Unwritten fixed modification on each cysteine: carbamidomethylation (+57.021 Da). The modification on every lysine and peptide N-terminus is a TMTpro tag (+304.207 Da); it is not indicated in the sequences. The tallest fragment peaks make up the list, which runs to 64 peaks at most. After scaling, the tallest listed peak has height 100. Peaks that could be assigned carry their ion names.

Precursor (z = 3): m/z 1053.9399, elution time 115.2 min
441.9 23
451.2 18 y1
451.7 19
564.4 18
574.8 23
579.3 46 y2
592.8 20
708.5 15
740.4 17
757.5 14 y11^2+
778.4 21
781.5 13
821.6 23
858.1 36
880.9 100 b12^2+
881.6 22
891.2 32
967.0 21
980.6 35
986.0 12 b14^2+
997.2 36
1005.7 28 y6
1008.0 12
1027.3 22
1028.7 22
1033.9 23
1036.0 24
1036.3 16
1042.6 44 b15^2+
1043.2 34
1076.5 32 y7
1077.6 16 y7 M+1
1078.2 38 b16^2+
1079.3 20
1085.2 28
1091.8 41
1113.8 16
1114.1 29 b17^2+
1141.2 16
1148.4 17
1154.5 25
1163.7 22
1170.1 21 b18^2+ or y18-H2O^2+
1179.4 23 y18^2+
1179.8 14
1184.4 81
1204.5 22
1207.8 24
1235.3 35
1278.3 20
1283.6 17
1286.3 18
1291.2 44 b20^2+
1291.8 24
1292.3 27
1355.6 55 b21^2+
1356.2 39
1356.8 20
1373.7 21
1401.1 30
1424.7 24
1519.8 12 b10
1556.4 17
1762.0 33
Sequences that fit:
1) HVVYPTAWM[Oxidation]NQLPLLAAIEIQK - firm, 98%
Modified residues: oxidation on M9
Molecular formula: C135[13C]14H237N31[15N]4O37S
Calculated monoisotopic mass: 3158.7811 Da
Matched intensity: 31%
Bond coverage: 10 of 21
Precursor neutral mass: 3158.798 Da
Residues the ladder does not order: H1-Y4, P5-N10, P13-L14, I18-I20

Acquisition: Derived from Macaca mulatta. Proteins were cut into peptides with trypsin. MS instrument: Orbitrap Fusion. Fragments were measured at unit resolution, so match them within 0.5 m/z.